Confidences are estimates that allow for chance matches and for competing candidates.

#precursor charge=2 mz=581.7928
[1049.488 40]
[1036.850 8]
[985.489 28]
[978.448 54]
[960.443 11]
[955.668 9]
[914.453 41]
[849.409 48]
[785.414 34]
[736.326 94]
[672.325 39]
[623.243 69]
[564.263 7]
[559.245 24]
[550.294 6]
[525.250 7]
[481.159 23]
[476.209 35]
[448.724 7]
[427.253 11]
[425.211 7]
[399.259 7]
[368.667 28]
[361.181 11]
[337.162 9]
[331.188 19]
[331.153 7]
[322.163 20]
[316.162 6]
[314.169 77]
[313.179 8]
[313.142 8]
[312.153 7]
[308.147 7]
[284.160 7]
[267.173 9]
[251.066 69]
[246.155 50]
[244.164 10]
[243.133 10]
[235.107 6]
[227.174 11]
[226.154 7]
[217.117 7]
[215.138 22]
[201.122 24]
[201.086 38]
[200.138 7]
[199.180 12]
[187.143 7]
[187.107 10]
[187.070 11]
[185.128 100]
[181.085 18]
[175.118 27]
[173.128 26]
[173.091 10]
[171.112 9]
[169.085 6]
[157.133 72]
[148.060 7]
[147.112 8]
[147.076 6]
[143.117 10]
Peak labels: [(185.128, "b2"), (736.326, "y6"), (314.169, "b3"), (157.133, "a2"), (623.243, "y5"), (978.448, "y8"), (246.155, "y2"), (849.409, "y7"), (914.453, "y8-CH4SO"), (1049.488, "y9"), (672.325, "y6-CH4SO"), (201.086, "internal-AE"), (476.209, "y4"), (785.414, "y7-CH4SO"), (368.667, "y6++"), (985.489, "y9-CH4SO"), (175.118, "y1"), (559.245, "y5-CH4SO"), (215.138, "internal-EI-CO"), (199.180, "internal-IL-CO"), (361.181, "y3"), (960.443, "y8-H2O"), (187.070, "internal-DA"), (227.174, "internal-IL"), (427.253, "b4"), (173.091, "internal-AE-CO"), (243.133, "internal-EI"), (399.259, "a4"), (425.211, "y7++"), (525.250, "y9++")]
Candidate: IAEILM(+15.99)N(+0.98)DAR
Assignment confidence: 99%
Elemental formula: C48H83N13O18S
Calculated monoisotopic mass: 1161.5700 Da
Observed mass: 1161.571 Da

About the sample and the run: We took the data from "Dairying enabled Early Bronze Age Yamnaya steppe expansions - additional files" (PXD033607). Sample details: organism: Homo sapiens; material: dental calculus. Digestion enzyme: trypsin. The mass spectrometer used was Q Exactive HF, with HCD as the fragmentation method.